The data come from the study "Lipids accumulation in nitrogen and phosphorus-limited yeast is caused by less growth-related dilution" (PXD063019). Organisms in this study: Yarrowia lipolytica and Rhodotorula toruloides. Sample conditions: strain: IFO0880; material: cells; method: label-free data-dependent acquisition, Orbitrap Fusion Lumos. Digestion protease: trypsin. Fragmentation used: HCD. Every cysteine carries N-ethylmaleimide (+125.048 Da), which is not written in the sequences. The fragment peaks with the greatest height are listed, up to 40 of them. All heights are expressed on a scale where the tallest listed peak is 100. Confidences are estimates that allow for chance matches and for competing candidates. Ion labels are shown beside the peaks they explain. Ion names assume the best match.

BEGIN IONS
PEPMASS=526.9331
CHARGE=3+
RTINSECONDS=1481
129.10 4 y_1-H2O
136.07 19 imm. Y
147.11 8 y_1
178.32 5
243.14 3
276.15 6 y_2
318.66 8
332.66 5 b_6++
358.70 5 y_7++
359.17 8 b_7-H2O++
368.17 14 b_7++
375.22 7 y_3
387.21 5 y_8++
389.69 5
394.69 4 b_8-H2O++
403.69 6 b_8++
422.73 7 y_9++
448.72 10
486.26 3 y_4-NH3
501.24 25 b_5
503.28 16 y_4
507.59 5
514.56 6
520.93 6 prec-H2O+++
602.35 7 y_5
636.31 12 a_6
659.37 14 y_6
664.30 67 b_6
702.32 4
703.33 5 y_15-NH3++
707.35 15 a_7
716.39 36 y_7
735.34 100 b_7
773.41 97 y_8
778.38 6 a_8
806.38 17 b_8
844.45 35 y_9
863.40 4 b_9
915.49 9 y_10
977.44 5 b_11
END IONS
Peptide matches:
* REGTGYAAGGGVQVEK: 99%
PTMs: none
Chemical formula: C66H107N21O24
Error: -1.5 ppm
Share of listed intensity explained: 93%
Bond coverage: 11 of 15
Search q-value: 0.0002
Observed mass: 1577.777 Da